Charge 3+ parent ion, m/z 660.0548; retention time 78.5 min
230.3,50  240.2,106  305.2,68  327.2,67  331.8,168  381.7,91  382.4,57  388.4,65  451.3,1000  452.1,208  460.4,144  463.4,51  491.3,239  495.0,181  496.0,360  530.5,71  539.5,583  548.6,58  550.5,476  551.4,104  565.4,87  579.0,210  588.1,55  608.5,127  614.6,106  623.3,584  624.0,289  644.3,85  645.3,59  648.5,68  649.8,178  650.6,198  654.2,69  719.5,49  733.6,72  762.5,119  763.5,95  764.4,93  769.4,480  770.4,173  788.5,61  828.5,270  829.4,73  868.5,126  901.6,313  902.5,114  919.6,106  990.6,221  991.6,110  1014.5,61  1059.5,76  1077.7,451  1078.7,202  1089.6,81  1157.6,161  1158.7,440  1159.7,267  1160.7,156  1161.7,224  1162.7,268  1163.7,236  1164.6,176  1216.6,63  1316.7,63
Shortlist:
  (tmtpro)-SVVESIASPAAPNK(tmtpro) (prob. 99%)
Modified residues: a TMTpro tag on the N-terminus and a TMTpro tag on K14
Chemical formula: C75[13C]14H150N18[15N]4O27
Calculated monoisotopic mass: 1977.1392 Da
Precursor error: +1.7 ppm
Cleavages seen: 10 of 13
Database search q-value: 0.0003
From protein: Serine/threonine-protein kinase PAK 3 (Pak3, Q62829)
Organism: Rattus norvegicus
Observed mass: 1977.143 Da
Residues the ladder does not order: S1-V2, V3-E4, S5-I6
Fragment ions:
- y3++, 331.8
- y1, 451.3
- y1 iso1, 452.1
- b6++, 460.4
- a2, 463.4
- b2, 491.3
- y7++, 495.0
- b7++, 496.0
- b8++, 539.5
- y2, 565.4
- b9-H2O++, 579.0
- b9++, 588.1
- b10-H2O++, 614.6
- b10++, 623.3
- p-H2O+++, 654.2
- b4, 719.5
- y4, 733.6
- b5-H2O, 788.5
- y6, 901.6
- y6 iso1, 902.5
- b6, 919.6
- b7, 990.6
- b7 iso1, 991.6
- b8, 1077.7
- b8 iso1, 1078.7
- b11, 1316.7

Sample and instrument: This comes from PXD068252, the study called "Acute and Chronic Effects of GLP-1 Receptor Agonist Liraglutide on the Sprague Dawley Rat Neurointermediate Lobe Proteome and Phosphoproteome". The sample originates from Rattus norvegicus. The sample: material: neurointermediate lobe of pituitary; strain: Sprague Dawley; fraction: 12. The proteins had been digested by trypsin. MS instrument: Orbitrap Fusion Lumos | fragmentation: CID. Fragment tolerance: 0.5 m/z.